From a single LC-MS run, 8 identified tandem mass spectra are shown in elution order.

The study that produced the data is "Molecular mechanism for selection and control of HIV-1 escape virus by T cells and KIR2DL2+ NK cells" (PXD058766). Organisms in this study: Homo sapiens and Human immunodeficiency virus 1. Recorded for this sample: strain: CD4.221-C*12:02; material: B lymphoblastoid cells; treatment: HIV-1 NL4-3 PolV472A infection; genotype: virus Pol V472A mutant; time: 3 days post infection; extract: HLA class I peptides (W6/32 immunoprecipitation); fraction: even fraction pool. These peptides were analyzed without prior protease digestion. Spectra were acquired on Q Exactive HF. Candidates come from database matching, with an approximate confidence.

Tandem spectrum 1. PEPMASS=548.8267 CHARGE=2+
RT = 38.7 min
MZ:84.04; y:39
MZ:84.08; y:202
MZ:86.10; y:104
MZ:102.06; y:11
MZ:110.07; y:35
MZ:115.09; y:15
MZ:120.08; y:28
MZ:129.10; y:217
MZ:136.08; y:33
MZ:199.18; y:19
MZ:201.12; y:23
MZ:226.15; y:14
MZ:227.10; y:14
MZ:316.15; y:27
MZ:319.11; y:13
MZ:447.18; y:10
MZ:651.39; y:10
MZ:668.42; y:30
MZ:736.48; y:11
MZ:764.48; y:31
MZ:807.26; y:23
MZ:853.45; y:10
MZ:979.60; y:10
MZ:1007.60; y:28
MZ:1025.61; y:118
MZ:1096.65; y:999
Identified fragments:
Imm-E-H2O: 84.04
Imm-L/I: 86.10
Imm-E: 102.06
a2+: 199.18
y3+: 316.15
b5-NH3+: 651.39
b5+: 668.42
b6-NH3+: 764.48
y7-NH3+: 853.45
a8+: 979.60
b8+: 1007.60
precursor+: 1096.65
Best hit: IIRERIPEA - 90%
Mass error: -1.1 ppm; Share of listed intensity explained: 64%; Bonds covered: 3 of 8; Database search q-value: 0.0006; Measured neutral mass: 1095.639 Da; Stretches of unproven order: I1-R5, P7-E8

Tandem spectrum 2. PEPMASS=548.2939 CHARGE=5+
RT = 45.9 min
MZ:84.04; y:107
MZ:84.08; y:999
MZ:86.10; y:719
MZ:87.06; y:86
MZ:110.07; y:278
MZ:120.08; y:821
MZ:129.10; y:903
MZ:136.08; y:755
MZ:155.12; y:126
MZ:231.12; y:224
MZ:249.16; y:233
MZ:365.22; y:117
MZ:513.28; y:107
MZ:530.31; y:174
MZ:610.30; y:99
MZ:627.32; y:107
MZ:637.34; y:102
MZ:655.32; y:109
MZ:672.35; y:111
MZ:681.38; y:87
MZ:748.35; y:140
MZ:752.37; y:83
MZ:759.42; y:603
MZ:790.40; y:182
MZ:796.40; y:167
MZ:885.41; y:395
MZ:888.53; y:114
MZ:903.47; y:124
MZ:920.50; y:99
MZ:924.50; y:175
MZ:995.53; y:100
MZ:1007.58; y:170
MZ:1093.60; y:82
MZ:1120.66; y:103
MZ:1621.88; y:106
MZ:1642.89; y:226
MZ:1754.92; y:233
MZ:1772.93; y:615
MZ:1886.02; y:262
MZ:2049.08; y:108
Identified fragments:
Imm-E-H2O: 84.04
Imm-K-NH3: 84.08
Imm-L/I: 86.10
Imm-N: 87.06
Imm-H: 110.07
Imm-F: 120.08
b2++: 129.10
Imm-Y: 136.08
b6-NH3+: 672.35
y7+: 748.35
y8+: 885.41
y15-H2O+: 1754.92
y15+: 1772.93
y16+: 1886.02
y17+: 2049.08
Best hit: KKGNFNYIEFTRILKHGAKDKDD - 90%
Mass error: -0.6 ppm; Share of listed intensity explained: 63%; Bonds covered: 6 of 22; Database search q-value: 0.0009; Measured neutral mass: 2736.433 Da; Stretches of unproven order: G3-N6, E9-K15, G17-D23

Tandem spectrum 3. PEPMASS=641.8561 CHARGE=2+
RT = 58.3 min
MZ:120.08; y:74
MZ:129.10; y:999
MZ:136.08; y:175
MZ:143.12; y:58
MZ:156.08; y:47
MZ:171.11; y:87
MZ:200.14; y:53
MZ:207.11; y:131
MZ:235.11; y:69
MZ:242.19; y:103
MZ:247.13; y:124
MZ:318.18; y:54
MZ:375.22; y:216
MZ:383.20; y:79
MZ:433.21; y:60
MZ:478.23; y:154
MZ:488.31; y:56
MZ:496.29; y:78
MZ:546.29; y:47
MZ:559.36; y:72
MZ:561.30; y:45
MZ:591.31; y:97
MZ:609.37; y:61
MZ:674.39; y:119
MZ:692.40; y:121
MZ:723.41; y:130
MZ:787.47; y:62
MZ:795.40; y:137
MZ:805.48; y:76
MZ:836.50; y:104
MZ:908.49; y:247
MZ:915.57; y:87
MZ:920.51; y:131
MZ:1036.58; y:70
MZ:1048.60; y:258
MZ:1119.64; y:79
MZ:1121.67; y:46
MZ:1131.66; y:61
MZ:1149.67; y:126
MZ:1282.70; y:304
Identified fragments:
Imm-F: 120.08
Imm-Y: 136.08
int. IG-CO: 143.12
int. IG: 171.11
int. AK: 200.14
a2+: 207.11
b2+: 235.11
int. IK: 242.19
y2+: 247.13
int. IGF: 318.18
y3+: 375.22
int. DIGF: 433.21
b4+: 478.23
y4+: 488.31
b5+: 591.31
y6-H2O+: 674.39
y6+: 692.40
y7-H2O+: 787.47
b7+: 795.40
y7+: 805.48
b8+: 908.49
y8+: 920.51
b9+: 1036.58
y9+: 1048.60
y10+: 1119.64
a10+: 1121.67
b10-H2O+: 1131.66
b10+: 1149.67
precursor+: 1282.70
Best hit: YAKDIGFIKLD - 99%
Mass error: +0.6 ppm; Share of listed intensity explained: 66%; Bonds covered: 9 of 10; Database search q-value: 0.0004; Measured neutral mass: 1281.698 Da; Stretches of unproven order: G6-F7

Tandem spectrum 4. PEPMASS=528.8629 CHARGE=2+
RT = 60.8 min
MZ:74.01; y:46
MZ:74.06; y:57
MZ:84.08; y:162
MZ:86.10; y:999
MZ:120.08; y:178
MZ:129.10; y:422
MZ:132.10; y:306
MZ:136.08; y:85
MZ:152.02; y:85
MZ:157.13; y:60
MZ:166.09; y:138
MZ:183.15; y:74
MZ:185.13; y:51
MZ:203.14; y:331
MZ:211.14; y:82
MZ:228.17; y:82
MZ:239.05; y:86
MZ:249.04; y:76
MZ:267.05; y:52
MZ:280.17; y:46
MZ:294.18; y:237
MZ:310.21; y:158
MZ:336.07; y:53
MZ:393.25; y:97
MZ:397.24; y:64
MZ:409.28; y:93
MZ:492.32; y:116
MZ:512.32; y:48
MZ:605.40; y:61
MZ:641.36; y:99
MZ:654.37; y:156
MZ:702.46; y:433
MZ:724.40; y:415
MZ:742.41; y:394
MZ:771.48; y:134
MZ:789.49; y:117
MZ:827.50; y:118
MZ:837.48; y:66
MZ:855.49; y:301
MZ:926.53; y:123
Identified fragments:
Imm-K-NH3: 84.08
Imm-L/I: 86.10
Imm-F: 120.08
y1+: 166.09
y2+: 294.18
int. PLV: 310.21
y3+: 393.25
int. PLVV: 409.28
y4+: 492.32
y5+: 605.40
y6+: 702.46
Best hit: KIIPLVVKF - 99%
Mass error: +0.5 ppm; Share of listed intensity explained: 40%; Bonds covered: 6 of 8; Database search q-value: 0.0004; Measured neutral mass: 1055.711 Da; Stretches of unproven order: K1-I3

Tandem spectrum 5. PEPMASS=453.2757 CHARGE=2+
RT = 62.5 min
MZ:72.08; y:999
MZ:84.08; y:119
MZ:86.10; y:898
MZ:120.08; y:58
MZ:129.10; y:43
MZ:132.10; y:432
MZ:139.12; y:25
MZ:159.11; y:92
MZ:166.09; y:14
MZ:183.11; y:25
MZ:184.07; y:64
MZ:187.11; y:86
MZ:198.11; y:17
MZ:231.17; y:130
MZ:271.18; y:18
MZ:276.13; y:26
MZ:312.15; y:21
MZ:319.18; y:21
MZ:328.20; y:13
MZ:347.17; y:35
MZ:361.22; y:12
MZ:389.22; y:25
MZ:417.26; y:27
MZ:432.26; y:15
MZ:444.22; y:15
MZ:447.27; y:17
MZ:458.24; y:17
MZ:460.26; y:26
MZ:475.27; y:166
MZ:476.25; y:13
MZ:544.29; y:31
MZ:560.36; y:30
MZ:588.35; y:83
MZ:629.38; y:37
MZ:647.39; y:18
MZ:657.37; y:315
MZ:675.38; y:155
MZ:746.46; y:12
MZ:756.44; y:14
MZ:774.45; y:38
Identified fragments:
Imm-V: 72.08
Imm-K-NH3: 84.08
Imm-L/I: 86.10
Imm-F: 120.08
y1+: 132.10
int. SV-CO: 159.11
b2-NH3+: 183.11
int. SV: 187.11
y2+: 231.17
b3+: 271.18
int. AGF: 276.13
b4+: 328.20
int. AAGF: 347.17
int. AGFI: 389.22
a5+: 447.27
b5-NH3+: 458.24
b5+: 475.27
a6+: 560.36
b6+: 588.35
a7+: 647.39
b7-H2O+: 657.37
b7+: 675.38
a8+: 746.46
b8-H2O+: 756.44
b8+: 774.45
Best hit: KAAGFISVL - 99%
Mass error: -1.5 ppm; Share of listed intensity explained: 91%; Bonds covered: 6 of 8; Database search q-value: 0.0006; Measured neutral mass: 904.537 Da; Stretches of unproven order: K1-A3

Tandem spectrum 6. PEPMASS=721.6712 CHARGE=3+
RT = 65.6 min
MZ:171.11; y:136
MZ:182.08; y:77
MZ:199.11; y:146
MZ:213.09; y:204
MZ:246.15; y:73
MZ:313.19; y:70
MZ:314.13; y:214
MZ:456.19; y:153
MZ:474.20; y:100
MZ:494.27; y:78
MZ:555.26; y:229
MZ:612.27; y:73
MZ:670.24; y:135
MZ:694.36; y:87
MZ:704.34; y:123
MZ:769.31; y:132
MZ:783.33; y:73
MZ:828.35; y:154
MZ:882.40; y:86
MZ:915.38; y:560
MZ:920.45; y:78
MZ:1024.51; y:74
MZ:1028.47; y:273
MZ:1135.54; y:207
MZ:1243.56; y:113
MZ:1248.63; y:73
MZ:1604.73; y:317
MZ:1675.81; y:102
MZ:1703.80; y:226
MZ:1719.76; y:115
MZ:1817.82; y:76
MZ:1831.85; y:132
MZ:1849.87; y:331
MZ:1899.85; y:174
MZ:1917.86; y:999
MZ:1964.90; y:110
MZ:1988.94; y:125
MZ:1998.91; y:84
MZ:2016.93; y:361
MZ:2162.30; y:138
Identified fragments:
a2+: 171.11
b2+: 199.11
int. PD: 213.09
y2+: 246.15
int. PSK: 313.19
b3+: 314.13
y6+: 612.27
int. PSKFFS: 694.36
y8+: 828.35
y9+: 915.38
b8+: 920.45
y10+: 1028.47
b10+: 1135.54
y12+: 1243.56
b11+: 1248.63
y17-H2O+: 1831.85
y17+: 1849.87
b18-H2O+: 1899.85
b18+: 1917.86
y18+: 1964.90
a19+: 1988.94
b19-H2O+: 1998.91
b19+: 2016.93
Best hit: TPDPSKFFSQLSSEHGGDVQ - 90%
Mass error: +0.1 ppm; Share of listed intensity explained: 68%; Bonds covered: 9 of 19; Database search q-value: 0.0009; Measured neutral mass: 2161.992 Da; Stretches of unproven order: T1-P2, P4-F8, S9-Q10, S13-E14, H15-D18

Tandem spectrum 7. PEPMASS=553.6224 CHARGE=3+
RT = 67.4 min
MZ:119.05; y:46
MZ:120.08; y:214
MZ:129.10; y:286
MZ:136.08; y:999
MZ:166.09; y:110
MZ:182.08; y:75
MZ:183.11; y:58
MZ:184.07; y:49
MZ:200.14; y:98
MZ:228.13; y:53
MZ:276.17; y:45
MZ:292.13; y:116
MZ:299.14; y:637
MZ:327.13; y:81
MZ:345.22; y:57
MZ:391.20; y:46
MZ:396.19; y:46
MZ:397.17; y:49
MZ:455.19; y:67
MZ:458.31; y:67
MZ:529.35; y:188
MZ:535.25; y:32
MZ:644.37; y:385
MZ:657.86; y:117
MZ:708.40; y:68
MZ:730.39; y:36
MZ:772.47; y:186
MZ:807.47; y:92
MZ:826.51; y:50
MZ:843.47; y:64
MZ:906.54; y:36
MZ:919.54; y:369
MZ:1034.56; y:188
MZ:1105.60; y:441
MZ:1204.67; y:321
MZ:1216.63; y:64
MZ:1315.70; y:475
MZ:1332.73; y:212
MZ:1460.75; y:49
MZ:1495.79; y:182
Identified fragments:
Imm-F: 120.08
Imm-Y: 136.08
int. QV-CO: 200.14
int. QV: 228.13
int. FK: 276.17
int. YQ: 292.13
a2+: 299.14
b2+: 327.13
y3+: 345.22
int. YQV: 391.20
b3+: 455.19
y4+: 458.31
y5+: 529.35
y6+: 644.37
y12-H2O++: 657.86
y7+: 772.47
y8+: 919.54
y9+: 1034.56
y10+: 1105.60
y11+: 1204.67
y12-NH3+: 1315.70
y12+: 1332.73
y13+: 1495.79
Best hit: YYQVADFKDALARV - 99%
Mass error: -0.6 ppm; Share of listed intensity explained: 82%; Bonds covered: 11 of 13; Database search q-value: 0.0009; Measured neutral mass: 1657.845 Da; Stretches of unproven order: A12-V14

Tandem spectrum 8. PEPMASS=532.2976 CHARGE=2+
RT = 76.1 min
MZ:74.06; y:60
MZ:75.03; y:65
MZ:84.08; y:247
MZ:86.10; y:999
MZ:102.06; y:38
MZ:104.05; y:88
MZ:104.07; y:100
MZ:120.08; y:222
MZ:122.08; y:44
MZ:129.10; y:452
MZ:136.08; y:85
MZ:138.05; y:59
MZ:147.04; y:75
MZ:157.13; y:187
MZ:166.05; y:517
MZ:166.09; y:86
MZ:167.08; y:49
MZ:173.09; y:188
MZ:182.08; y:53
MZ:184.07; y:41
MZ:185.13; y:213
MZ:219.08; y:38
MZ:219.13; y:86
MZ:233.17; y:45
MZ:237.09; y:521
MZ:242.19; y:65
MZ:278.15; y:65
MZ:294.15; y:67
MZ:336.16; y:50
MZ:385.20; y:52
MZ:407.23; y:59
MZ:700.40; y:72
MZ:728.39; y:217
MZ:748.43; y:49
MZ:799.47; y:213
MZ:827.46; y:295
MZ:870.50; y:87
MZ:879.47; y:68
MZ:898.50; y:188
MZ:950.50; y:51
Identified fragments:
Imm-K-NH3: 84.08
Imm-L/I: 86.10
y1-CH4SO+: 102.06
Imm-M: 104.05
a2+: 157.13
y1+: 166.05
b2+: 185.13
y2+: 294.15
y3+: 407.23
y6+: 748.43
y7+: 879.47
y8+: 950.50
Best hit: IAMDLILKM(ox) - 99%
Mass error: -1.0 ppm; Share of listed intensity explained: 42%; Bonds covered: 6 of 8; Measured neutral mass: 1062.581 Da; Stretches of unproven order: D4-I6